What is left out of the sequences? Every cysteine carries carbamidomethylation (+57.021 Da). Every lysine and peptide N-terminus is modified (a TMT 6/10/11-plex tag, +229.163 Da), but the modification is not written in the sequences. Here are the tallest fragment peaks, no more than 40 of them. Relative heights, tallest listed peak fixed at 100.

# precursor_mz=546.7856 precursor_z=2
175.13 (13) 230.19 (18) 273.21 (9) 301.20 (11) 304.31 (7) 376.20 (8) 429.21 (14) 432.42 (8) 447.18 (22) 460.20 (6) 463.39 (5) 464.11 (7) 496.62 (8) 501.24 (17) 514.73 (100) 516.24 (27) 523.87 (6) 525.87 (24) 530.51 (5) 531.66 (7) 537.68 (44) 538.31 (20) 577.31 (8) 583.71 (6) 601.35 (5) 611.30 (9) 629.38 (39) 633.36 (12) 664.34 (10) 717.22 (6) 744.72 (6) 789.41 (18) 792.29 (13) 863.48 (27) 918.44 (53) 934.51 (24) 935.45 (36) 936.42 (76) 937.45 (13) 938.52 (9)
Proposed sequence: AQSICER, probability 0.99
Mass error: -2.7 ppm
Share of listed intensity explained: 41%
Bonds covered: 6 of 6
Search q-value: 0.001
Observed mass: 1091.557 Da
Order not fixed by the main ion series: none
Assigned peaks: 175.13: y1, 304.31: y2, 464.11: y3, 577.31: y4, 664.34: y5, 792.29: y6, 301.20: b1, 429.21: b2, 516.24: b3, 629.38: b4, 789.41: b5, 918.44: b6, 447.18: y3-17, 611.30: b4-18, 273.21: a1, 601.35: a4, 537.68: prec-18^2

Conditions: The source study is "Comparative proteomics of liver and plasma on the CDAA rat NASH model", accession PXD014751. This sample is of Rattus norvegicus origin. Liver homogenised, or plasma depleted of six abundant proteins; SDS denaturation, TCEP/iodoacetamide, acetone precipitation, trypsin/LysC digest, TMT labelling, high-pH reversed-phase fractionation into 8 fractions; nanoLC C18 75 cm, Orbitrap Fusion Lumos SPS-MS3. Sample conditions: strain: Han Wistar (RjHan:WI); time: 12 weeks on diet; diet: CDAA and CSAA animals mixed in one TMT plex. Proteins were proteolysed with trypsin. Instrument and fragmentation method: Orbitrap Fusion Lumos, CID. The fragment scans are low resolution (about ±0.5 m/z).